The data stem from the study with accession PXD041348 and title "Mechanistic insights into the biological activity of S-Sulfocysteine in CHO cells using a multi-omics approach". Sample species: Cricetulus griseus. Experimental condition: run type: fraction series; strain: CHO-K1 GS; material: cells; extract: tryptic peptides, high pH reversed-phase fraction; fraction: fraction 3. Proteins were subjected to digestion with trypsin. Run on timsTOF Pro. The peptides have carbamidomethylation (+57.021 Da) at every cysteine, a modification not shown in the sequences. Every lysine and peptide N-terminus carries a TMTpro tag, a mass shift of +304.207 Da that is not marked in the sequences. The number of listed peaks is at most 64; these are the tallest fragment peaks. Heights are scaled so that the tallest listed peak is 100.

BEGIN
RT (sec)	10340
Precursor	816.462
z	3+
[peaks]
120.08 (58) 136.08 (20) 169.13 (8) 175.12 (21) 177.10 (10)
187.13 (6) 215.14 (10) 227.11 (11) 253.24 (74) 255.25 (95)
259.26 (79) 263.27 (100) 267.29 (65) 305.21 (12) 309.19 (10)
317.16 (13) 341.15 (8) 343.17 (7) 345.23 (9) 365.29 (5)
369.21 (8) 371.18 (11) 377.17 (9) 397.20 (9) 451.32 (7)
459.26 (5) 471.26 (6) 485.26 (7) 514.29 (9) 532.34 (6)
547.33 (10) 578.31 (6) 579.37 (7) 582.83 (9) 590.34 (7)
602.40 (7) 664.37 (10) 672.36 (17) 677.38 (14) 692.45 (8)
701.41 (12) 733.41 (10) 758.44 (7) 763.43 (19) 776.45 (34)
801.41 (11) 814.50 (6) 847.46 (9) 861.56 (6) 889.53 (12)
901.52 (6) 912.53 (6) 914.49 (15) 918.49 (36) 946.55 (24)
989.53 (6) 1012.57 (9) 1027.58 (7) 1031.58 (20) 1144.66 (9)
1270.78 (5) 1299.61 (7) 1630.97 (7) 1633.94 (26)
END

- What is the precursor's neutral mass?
  Computed: 2446.364 Da. Method: (m/z − 1.00728) × 3.

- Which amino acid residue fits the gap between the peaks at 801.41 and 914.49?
  Taking the difference yields 113.08, in agreement with leucine or isoleucine (L/I), residue mass 113.08.

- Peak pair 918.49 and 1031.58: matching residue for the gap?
  gap=113.09; residue=leucine or isoleucine (L/I); residue mass=113.08

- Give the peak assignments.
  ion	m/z
F immonium	120.08
y1+	175.12
whole tag	305.21
y4+	514.29
b2+	532.34
y6+	672.36
b4+	733.41
y7+	801.41
b5+	847.46
y8+	914.49
b6+	918.49
y9+	1027.58
b7+	1031.58
b8+	1144.66

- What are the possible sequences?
  LNSNNALIEFLLEGTPEIR
Confidence in the match: fairly high